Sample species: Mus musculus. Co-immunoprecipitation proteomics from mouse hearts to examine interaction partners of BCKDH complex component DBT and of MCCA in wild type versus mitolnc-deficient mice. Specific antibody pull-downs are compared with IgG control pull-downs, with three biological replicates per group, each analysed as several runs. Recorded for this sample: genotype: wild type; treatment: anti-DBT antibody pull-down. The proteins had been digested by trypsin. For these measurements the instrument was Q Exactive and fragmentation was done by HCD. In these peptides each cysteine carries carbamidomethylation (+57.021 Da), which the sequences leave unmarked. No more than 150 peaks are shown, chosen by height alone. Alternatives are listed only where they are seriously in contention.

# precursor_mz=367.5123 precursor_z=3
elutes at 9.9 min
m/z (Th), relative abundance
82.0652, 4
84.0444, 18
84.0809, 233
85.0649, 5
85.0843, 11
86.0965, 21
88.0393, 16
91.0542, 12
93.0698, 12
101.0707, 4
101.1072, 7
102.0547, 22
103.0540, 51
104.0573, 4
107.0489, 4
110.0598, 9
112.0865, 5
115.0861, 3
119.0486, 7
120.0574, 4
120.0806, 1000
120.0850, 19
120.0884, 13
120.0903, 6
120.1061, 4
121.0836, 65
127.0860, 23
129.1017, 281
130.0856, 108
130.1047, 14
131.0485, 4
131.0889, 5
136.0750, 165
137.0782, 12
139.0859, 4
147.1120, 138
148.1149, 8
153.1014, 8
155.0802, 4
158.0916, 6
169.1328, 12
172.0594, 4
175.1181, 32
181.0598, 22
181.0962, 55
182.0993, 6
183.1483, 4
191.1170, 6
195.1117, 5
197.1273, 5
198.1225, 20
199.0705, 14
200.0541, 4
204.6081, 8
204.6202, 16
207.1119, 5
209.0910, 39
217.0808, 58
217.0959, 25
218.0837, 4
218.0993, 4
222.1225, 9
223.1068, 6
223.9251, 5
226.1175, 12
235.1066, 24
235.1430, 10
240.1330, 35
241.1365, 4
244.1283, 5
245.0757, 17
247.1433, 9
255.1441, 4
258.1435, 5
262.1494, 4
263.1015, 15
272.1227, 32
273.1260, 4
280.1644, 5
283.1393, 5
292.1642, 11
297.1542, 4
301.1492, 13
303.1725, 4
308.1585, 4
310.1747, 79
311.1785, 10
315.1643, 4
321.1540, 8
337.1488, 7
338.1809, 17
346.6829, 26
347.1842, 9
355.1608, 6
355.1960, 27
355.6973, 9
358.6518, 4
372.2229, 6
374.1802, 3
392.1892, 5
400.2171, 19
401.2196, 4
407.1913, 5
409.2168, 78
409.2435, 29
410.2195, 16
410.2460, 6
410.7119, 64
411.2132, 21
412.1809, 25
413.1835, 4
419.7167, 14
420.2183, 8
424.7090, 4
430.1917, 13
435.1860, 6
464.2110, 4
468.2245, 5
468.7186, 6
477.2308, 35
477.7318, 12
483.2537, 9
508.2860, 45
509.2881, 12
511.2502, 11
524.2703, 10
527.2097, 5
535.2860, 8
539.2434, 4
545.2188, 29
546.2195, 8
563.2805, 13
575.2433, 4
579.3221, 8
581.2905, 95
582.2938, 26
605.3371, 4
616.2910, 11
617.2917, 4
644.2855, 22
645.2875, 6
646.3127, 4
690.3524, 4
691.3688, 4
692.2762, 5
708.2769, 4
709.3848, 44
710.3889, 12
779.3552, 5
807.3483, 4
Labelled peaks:
  147.1120 y1
  310.1747 y2
  409.2435 y3
  524.2703 y4
  581.2905 y5
  709.3848 y6
  355.1960 y6^2+
  419.7167 y7^2+
  477.2308 y8^2+
  263.1015 b2
  129.1017 y1-18
  130.0856 y1-17
  292.1642 y2-18
  563.2805 y5-18
  691.3688 y6-18
  346.6829 y6-17^2+
  410.7119 y7-18^2+
  468.2245 y8-18^2+
  468.7186 y8-17^2+
  235.1066 a2
  217.0808 DQ[Deamidated]-28 internal
  245.0757 DQ[Deamidated] internal
  258.1435 Q[Deamidated]K internal
  272.1227 GDV internal
  301.1492 KGD internal
  315.1643 Q[Deamidated]KG internal
  400.2171 KGDV internal
  430.1917 DQ[Deamidated]KG internal
  435.1860 GDVY internal
  84.0809 imm. K-17
  88.0393 imm. D
  101.1072 imm. K
  120.0806 imm. F
  136.0750 imm. Y
  85.0843 imm. K-17 iso1
  130.1047 y1-18 iso1
  131.0889 y1-17 iso1
  137.0782 imm. Y iso1
  148.1149 y1 iso1
  218.0837 DQ[Deamidated]-28 internal iso1
  273.1260 GDV internal iso1
  311.1785 y2 iso1
  347.1842 y6-17^2+ iso1
  355.6973 y6^2+ iso1
  401.2196 KGDV internal iso1
  410.2460 y3 iso1
  411.2132 y7-18^2+ iso1
  420.2183 y7^2+ iso1
  477.7318 y8^2+ iso1
  582.2938 y5 iso1
  710.3889 y6 iso1
Best candidate: FDQ[Deamidated]KGDVYK, probability 99%
PTMs: deamidation on Q3
Calculated monoisotopic mass: 1099.5186 Da
Error: -3.2 ppm
Share of listed intensity explained: 71%
Backbone bonds with an ion: 8 of 8
Protein: Lipoamide acyltransferase component of branched-chain alpha-keto acid dehydrogenase complex, mitochondrial (Dbt, P53395)
Measured neutral mass: 1099.515 Da
Residues whose order the peaks leave open: none